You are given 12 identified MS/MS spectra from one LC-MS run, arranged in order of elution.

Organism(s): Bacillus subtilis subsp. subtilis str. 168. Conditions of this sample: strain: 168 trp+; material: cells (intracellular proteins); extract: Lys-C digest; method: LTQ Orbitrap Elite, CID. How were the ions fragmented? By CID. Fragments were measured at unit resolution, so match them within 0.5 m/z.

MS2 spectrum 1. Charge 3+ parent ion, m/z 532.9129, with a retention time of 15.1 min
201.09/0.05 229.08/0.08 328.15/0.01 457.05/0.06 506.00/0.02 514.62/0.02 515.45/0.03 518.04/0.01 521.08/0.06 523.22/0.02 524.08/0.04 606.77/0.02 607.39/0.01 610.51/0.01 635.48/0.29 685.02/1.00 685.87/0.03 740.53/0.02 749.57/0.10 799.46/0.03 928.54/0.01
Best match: VEVGC(cam)QSYC(cam)GPGRK - high
Matched intensity: 79%
Protein match: UPF0741 protein YwzC (ywzC, O32280)
Annotation: 201.09 a2 | 229.08 b2 | 328.15 b3 | 635.48 y11 2+ | 685.02 y12 2+ | 749.57 y13 2+

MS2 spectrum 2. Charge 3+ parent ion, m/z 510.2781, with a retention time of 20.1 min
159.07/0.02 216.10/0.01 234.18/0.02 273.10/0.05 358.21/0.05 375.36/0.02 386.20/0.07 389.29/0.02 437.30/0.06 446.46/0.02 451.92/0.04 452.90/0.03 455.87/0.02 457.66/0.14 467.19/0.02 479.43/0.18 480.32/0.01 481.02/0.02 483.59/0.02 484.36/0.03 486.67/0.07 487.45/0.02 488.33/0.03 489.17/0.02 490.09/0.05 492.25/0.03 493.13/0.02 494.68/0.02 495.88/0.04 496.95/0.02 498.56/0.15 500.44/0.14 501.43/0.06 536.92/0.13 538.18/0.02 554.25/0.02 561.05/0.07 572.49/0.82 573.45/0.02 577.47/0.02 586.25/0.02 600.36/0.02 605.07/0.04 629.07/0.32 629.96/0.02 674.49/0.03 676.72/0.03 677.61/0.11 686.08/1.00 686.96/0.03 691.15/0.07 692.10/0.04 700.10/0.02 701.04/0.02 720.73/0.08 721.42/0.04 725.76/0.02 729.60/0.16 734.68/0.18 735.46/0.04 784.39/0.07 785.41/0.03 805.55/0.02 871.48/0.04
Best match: ASNLADIHYIRQK - very high
Matched intensity: 58%
Protein match: UTP--glucose-1-phosphate uridylyltransferase (gtaB, Q05852)
Annotation: 159.07 b2 | 386.20 b4 | 457.66 y11 3+ or b5 | 479.43 y7 2+ | 536.92 y8 2+ | 572.49 y9 2+ or b6 | 629.07 y10 2+ | 686.08 y11 2+ | 720.73 y12-H2O 2+ | 729.60 y12 2+

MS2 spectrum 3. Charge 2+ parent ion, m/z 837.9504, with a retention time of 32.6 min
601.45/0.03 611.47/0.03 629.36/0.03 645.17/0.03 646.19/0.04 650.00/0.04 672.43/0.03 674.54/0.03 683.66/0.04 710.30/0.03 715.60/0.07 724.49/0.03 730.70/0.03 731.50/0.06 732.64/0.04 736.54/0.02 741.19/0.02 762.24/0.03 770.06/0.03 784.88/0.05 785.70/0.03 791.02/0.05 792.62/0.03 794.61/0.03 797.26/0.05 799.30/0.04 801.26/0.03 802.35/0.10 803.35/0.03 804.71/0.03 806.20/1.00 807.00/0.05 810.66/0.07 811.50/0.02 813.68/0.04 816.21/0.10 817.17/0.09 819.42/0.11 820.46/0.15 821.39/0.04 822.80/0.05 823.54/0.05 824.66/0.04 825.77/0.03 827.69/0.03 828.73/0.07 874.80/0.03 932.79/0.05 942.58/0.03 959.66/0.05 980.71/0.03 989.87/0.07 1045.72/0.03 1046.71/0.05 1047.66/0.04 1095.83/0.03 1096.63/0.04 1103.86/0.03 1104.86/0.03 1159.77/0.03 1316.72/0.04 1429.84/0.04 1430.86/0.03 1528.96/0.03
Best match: SPAEMLSPRM(ox)SILVK - high
Matched intensity: 12%
Protein match: Uncharacterized protein YqkB (yqkB, P54565)
Annotation: 601.45 a6 | 611.47 b6-H2O | 629.36 b6 | 942.58 y8-NH3 | 959.66 y8 | 1046.71 y9 | 1047.66 y9 13C | 1159.77 y10 | 1316.72 b12 | 1429.84 b13 | 1430.86 b13 13C | 1528.96 b14

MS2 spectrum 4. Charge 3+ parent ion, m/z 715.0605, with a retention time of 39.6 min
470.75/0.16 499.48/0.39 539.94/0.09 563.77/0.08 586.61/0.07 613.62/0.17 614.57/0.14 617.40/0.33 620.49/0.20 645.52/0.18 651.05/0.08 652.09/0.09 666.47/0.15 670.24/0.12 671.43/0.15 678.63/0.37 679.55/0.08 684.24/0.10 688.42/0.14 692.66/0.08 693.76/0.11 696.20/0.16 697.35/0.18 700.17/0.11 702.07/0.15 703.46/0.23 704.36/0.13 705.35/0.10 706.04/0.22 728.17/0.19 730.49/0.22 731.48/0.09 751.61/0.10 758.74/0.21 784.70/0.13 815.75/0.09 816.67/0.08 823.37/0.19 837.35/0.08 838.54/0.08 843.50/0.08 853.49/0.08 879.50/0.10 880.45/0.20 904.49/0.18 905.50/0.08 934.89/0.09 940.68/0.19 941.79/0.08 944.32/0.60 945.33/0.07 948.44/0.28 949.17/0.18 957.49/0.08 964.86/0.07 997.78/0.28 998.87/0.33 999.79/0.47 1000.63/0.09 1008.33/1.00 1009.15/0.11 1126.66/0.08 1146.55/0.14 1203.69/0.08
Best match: KQELEFELEGPIISNRLK - very high
Matched intensity: 41%
Protein match: Uncharacterized protein YslB (yslB, P42955)
Annotation: 499.48 y9 2+ | 563.77 y10 2+ | 617.40 y5 | 620.49 y11 2+ | 651.05 b11 2+ | 730.49 y6 | 731.48 y6 13C | 758.74 y13 2+ | 843.50 y7 | 879.50 y15 2+ | 904.49 b7 | 905.50 b7 13C | 940.68 y8 | 941.79 y8 13C | 944.32 y16 2+ | 998.87 b17 2+ | 1008.33 y17 2+ | 1126.66 y10 | 1146.55 b9 | 1203.69 b10

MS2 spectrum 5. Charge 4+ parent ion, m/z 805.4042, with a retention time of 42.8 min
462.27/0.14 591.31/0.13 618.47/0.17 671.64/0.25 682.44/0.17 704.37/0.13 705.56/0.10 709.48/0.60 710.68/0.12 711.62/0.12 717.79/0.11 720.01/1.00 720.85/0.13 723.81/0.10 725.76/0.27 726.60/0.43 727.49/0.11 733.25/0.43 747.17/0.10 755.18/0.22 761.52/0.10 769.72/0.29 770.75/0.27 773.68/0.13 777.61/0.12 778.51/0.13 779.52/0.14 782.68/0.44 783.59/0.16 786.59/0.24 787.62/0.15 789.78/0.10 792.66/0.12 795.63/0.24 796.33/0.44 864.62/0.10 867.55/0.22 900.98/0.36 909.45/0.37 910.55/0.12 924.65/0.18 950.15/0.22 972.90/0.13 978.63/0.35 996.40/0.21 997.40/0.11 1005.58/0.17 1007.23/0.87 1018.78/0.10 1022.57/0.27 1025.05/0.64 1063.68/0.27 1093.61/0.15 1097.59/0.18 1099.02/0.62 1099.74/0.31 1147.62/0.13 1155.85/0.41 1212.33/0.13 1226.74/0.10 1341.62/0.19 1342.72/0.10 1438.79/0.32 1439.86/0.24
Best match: DGIPGRVATVEYDPNRSANIALINYADGEK - high
Matched intensity: 45%
Protein match: Large ribosomal subunit protein uL2 (rplB, P42919)
Annotation: 682.44 y6 | 709.48 b20 3+ | 733.25 b21 3+ | 796.33 y7 | 867.55 b9 | 900.98 b25 3+ | 909.45 y8 | 910.55 y8 13C | 924.65 b26 3+ | 950.15 b18 2+ | 978.63 y27 3+ | 1005.58 y9-NH3 | 1007.23 b19 2+ | 1022.57 y9 | 1025.05 b29 3+ | 1063.68 b20 2+ | 1093.61 y10 | 1099.02 b21 2+ | 1155.85 b22 2+ | 1212.33 b23 2+

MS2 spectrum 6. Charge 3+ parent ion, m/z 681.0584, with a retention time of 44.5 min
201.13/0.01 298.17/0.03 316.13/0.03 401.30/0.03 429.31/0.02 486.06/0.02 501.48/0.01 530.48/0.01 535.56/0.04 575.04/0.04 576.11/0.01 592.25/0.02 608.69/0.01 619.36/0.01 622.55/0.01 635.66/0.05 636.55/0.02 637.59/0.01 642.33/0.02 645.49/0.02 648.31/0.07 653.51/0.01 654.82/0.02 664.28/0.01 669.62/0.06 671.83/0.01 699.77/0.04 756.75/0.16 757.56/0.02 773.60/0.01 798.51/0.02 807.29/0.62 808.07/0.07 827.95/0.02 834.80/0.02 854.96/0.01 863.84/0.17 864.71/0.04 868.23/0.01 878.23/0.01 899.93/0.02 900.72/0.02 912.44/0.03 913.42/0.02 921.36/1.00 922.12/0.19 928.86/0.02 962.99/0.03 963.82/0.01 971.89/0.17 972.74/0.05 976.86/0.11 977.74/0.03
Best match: VTDITNQSIVQRELALIK - very high
Matched intensity: 68%
Protein match: Acetolactate synthase small subunit (ilvH, P37252)
Annotation: 298.17 b3-H2O | 316.13 b3 | 401.30 a4 | 535.56 y9 2+ | 635.66 y11 2+ | 648.31 y17 3+ | 699.77 y12 2+ | 756.75 y13 2+ | 807.29 y14 2+ | 863.84 y15 2+ | 921.36 y16 2+ | 971.89 y17 2+

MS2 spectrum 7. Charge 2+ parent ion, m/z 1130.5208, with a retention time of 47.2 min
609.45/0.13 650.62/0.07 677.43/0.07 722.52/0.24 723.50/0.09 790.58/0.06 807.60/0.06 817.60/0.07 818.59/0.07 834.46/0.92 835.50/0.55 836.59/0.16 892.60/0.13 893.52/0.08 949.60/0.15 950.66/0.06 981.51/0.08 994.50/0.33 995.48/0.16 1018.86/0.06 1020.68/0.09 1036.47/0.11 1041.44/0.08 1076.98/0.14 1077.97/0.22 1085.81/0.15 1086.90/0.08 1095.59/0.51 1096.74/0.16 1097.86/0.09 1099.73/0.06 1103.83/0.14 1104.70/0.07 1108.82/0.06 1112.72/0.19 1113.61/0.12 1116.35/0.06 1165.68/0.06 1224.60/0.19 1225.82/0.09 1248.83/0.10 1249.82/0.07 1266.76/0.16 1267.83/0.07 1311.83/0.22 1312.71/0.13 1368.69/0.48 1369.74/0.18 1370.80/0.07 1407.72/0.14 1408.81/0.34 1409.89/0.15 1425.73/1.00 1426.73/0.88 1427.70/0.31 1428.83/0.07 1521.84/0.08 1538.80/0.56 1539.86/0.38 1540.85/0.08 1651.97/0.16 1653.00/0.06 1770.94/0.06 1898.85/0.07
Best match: GYFQLILGGSETC(cam)PSC(cam)QGTGK - very high
Matched intensity: 65%
Protein match: Uncharacterized protein YuiA (yuiA, O32110)
Annotation: 609.45 b5 | 722.52 b6 | 723.50 b6 13C | 807.60 a7 | 817.60 b7-H2O | 818.59 b7-NH3 | 834.46 y8 | 892.60 b8 | 893.52 b8 13C | 949.60 b9 | 950.66 b9 13C | 994.50 y9 | 995.48 y9 13C | 1020.68 y19 2+ | 1095.59 y10 | 1096.74 y10 13C | 1165.68 b11 | 1224.60 y11 | 1248.83 b12-H2O | 1266.76 b12 | 1267.83 b12 13C | 1311.83 y12 | 1312.71 y12 13C | 1368.69 y13 | 1369.74 y13 13C | 1407.72 y14-H2O | 1408.81 b13-H2O | 1409.89 b13-H2O 13C | 1425.73 y14 | 1521.84 y15-NH3 | 1538.80 y15 | 1539.86 y15 13C | 1651.97 y16 | 1653.00 y16 13C | 1770.94 b16 | 1898.85 b17

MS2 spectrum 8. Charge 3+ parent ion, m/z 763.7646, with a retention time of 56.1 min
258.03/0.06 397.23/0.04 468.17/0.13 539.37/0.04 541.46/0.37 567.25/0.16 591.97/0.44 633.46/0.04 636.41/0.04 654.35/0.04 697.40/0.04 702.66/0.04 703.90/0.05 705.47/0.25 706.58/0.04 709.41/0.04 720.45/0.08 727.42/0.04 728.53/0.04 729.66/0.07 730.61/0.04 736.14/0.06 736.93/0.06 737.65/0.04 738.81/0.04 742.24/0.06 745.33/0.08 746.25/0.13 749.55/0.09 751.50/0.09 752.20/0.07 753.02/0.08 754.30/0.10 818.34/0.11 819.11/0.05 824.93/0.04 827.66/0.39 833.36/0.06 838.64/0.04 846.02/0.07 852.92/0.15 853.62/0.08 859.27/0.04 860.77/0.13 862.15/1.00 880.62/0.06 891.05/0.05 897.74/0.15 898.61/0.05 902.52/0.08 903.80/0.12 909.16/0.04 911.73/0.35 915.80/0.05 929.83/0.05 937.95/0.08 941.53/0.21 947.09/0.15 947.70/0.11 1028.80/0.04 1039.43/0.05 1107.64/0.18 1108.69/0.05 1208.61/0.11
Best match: (pyro)-QVGEAVSILNLTPRAASPIIEK - high
Matched intensity: 54%
Protein match: Large ribosomal subunit protein uL22 (rplV, P42060)
Annotation: 258.03 y2-H2O | 397.23 b4 | 468.17 b5 | 541.46 y10 2+ | 567.25 b6 | 591.97 y11 2+ | 654.35 b7 | 705.47 y13 2+ | 818.34 y15 2+ | 846.02 b17 2+ | 852.92 y16-H2O 2+ | 862.15 y16 2+ | 880.62 b9 | 902.52 y17-H2O 2+ | 911.73 y17 2+ | 937.95 y18-H2O 2+ | 947.09 y18 2+ | 1107.64 b11 | 1108.69 b11 13C | 1208.61 b12

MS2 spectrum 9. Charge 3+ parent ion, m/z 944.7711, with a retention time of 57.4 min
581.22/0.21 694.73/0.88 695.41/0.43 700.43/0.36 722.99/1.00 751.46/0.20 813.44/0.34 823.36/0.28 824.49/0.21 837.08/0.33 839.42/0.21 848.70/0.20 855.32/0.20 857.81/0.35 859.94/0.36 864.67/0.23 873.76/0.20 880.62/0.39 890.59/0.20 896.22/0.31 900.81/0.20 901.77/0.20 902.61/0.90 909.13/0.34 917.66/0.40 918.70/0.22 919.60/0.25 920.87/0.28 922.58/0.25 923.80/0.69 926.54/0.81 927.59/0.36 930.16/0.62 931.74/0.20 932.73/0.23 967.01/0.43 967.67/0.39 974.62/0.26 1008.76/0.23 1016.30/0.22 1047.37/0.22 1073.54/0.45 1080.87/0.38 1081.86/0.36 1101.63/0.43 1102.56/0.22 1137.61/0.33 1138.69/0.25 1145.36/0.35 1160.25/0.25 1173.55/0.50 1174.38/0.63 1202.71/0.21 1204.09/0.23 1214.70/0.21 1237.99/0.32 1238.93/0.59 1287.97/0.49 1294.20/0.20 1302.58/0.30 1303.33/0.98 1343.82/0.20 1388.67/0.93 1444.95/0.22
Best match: DIIREFAEVSGNLPDEQEM(ox)SFFDK - high
Matched intensity: 22%
Protein match: Chaperone protein DnaJ (dnaJ, P17631)
Annotation: 722.99 b13 2+ | 751.46 y12 2+ | 837.08 y14 2+ | 880.62 y15 2+ | 919.60 y7 | 930.16 y16 2+ | 974.62 b8 | 1047.37 y8 | 1073.54 b9 | 1302.58 y22 2+ | 1343.82 b23 2+ | 1388.67 y11

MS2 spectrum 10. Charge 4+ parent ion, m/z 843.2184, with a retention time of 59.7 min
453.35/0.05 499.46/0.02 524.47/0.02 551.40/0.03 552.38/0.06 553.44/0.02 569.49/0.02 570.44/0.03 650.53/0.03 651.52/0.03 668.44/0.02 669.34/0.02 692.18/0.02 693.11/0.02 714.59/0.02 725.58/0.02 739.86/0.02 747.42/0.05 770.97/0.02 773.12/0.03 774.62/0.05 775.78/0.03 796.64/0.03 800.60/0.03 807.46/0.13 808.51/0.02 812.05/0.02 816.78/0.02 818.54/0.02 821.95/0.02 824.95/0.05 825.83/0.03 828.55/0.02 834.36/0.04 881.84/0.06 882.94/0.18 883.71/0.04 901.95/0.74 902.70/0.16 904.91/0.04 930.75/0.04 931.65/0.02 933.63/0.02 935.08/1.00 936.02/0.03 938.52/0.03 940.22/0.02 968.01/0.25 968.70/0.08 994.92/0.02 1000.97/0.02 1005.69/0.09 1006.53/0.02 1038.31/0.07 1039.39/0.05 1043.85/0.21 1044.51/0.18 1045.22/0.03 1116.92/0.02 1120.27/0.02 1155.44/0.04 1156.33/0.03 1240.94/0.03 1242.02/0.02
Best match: QIDLVVGPEARGFIIGC(cam)PVAYALGVGFAPVRK - high
Matched intensity: 42%
Protein match: Adenine phosphoribosyltransferase (apt, O34443)
Annotation: 453.35 b4-NH3 | 570.44 y5 | 650.53 b6-H2O | 668.44 b6 | 774.62 y7 | 775.78 y7 13C | 807.46 y23 3+ | 881.84 y17 2+ | 882.94 y25 3+ | 901.95 y26 3+ | 930.75 y9 | 931.65 y9 13C | 968.01 y28 3+ | 1005.69 b10-NH3 or y29 3+ | 1043.85 y10

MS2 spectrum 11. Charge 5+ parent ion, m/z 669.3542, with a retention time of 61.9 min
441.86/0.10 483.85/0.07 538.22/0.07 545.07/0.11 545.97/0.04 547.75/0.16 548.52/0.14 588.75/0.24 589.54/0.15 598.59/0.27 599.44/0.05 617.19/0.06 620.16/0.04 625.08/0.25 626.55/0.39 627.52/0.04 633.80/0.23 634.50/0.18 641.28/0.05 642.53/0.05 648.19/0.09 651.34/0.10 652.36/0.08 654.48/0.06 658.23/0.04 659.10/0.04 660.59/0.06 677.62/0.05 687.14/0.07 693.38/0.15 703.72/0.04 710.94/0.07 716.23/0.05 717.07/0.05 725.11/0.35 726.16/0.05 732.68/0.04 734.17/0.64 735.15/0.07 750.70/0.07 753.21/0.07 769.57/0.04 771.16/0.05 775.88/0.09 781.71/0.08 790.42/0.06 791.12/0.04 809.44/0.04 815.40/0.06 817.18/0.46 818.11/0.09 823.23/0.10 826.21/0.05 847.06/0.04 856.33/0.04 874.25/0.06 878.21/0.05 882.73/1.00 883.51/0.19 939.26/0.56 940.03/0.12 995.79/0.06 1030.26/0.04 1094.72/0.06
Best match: IIEENHTKPEDVVQMLLSATPDLHAVFPAK - high
Matched intensity: 52%
Protein match: Chorismate mutase AroH (aroH, P19080)
Annotation: 441.86 y8 2+ | 547.75 y10 2+ | 588.75 b15 3+ | 598.59 y11 2+ | 626.55 b16 3+ | 633.80 y12 2+ | 693.38 b18 3+ | 734.17 y14 2+ | 769.57 y7 | 790.42 y15 2+ | 817.18 b14 2+ | 882.73 b15 2+ or y8 | 939.26 b16 2+ | 1094.72 y10

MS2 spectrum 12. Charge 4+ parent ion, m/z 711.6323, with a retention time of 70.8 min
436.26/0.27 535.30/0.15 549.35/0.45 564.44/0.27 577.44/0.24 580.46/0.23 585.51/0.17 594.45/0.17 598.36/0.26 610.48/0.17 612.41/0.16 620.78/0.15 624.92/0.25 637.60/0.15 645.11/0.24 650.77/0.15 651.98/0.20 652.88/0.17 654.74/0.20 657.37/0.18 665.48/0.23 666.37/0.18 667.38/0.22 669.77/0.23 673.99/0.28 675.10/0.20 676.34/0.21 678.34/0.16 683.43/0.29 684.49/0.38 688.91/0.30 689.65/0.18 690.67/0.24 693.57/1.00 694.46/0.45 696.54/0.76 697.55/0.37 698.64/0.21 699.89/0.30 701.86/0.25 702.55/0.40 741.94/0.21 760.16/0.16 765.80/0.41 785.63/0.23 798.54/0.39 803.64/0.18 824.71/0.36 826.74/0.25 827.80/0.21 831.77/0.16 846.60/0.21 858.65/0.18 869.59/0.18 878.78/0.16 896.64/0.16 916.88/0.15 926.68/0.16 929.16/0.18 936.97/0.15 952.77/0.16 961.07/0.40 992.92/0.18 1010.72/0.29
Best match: DDLQQIISAVRGADLPIDVQFINFR - high
Matched intensity: 24%
Protein match: Nucleotide-binding protein BSU11020 (yitK, O06746)
Annotation: 436.26 y3 | 549.35 y4 | 684.49 b13 2+ | 696.54 y5 | 697.55 y5 13C | 741.94 b14 2+ | 798.54 b15 2+ | 824.71 y6 | 961.07 b18 2+ | 1010.72 b19 2+